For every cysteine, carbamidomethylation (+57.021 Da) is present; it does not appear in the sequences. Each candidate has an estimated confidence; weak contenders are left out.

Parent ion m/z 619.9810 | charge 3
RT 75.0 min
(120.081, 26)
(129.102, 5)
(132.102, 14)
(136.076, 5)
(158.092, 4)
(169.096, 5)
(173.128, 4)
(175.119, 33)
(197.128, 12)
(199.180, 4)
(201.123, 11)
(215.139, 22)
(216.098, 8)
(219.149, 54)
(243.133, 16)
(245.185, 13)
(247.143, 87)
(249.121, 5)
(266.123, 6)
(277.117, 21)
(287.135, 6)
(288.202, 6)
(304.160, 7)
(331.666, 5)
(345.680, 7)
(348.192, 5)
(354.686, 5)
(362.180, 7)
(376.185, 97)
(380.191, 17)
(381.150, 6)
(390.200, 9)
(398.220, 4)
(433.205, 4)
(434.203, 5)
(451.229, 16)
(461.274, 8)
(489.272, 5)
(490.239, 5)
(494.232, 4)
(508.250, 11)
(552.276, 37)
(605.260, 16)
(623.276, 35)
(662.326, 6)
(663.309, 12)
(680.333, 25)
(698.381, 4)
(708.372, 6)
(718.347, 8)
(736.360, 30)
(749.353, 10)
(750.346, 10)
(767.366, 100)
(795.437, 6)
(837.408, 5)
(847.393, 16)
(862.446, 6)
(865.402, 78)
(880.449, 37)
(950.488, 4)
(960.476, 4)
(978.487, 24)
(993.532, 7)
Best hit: ELHQDIEILSQTFER (0.99)
Modifications: none
Chemical formula: C81H128N22O28
Share of listed intensity explained: 67%
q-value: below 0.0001
Protein: Dynein regulatory complex subunit 2 (Ccdc65, Q8VHI7)
Organism: Mus musculus
Measured neutral mass: 1856.921 Da
Ions assigned:
- imm. F, 120.081
- y1-NH3, 158.092
- LS-CO internal, 173.128
- y1, 175.119
- LS internal, 201.123
- a2, 215.139
- SQ internal, 216.098
- b2, 243.133
- TF internal, 249.121
- HQ internal, 266.123
- FE internal, 277.117
- y2-NH3, 287.135
- y2, 304.160
- y5-H2O++, 331.666
- b3-H2O, 362.180
- b3, 380.191
- HQD internal, 381.150
- b7++, 433.205
- y3-NH3, 434.203
- y3, 451.229
- b4-H2O, 490.239
- LHQD internal, 494.232
- b4, 508.250
- y4, 552.276
- b5-H2O, 605.260
- b5, 623.276
- y5-H2O, 662.326
- y5-NH3, 663.309
- y5, 680.333
- b6-H2O, 718.347
- b6, 736.360
- y6-H2O, 749.353
- y6-NH3, 750.346
- y6, 767.366
- a7, 837.408
- b7-H2O, 847.393
- y7-H2O, 862.446
- b7, 865.402
- y7, 880.449
- a8, 950.488
- b8-H2O, 960.476
- b8, 978.487
- y8, 993.532

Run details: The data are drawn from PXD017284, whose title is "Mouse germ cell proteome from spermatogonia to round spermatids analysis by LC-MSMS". Sample organism: Mus musculus. Recorded for this sample: material: male germ cells; time: round spermatids; fraction: fraction 1. Proteolysis: trypsin. Instrument: Q Exactive HF (fragmentation by HCD).